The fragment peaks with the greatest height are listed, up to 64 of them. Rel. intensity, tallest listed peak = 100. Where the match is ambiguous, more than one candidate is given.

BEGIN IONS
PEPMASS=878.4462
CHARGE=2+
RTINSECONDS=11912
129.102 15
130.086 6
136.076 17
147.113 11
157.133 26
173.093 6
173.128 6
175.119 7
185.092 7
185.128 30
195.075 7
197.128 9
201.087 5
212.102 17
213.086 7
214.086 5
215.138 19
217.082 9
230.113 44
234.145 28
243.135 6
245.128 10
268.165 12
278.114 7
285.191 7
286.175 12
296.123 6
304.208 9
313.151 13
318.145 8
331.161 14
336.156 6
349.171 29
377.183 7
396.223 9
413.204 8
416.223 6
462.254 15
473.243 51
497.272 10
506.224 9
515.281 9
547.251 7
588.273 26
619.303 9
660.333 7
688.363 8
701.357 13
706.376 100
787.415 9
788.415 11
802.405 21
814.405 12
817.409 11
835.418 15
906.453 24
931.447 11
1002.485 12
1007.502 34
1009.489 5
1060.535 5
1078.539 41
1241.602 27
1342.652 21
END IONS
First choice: ALTQTYATAEPFIDSK - near certain
Modifications: none | Chemical formula: C79H122N18O27 | Error: +2.9 ppm | Bond coverage: 13 of 15 | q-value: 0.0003 | Source protein: Synapsin-2 (SYN2, F6Z6F3) | Residues the ladder does not order: A1-L2, P11-F12
Explained peaks:
- y1-H2O, 129.102
- y1-NH3, 130.086
- imm(Y), 136.076
- y1, 147.113
- a2, 157.133
- int. AT, 173.093
- b2, 185.128
- int. LT-H2O, 197.128
- int. AE, 201.087
- int. TQ-H2O, 212.102
- int. LT, 215.138
- int. TQ, 230.113
- y2, 234.145
- int. PF, 245.128
- b3-H2O, 268.165
- b3, 286.175
- int. TYA-H2O, 318.145
- y3-H2O, 331.161
- int. TYA, 336.156
- y3, 349.171
- b4-H2O, 396.223
- y4, 462.254
- b5-H2O, 497.272
- b5, 515.281
- b6-H2O, 660.333
- y6-H2O, 688.363
- y6, 706.376
- y7-H2O, 817.409
- y7, 835.418
- y8, 906.453
- y9, 1007.502
- y10-H2O, 1060.535
- y10, 1078.539
- y11, 1241.602
- y12, 1342.652

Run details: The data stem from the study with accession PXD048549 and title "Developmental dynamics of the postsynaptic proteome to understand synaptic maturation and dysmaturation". The study's record names Callithrix jacchus and Mus musculus. The protease used was trypsin. Mass spectrometer Q Exactive HF-X, fragmentation HCD.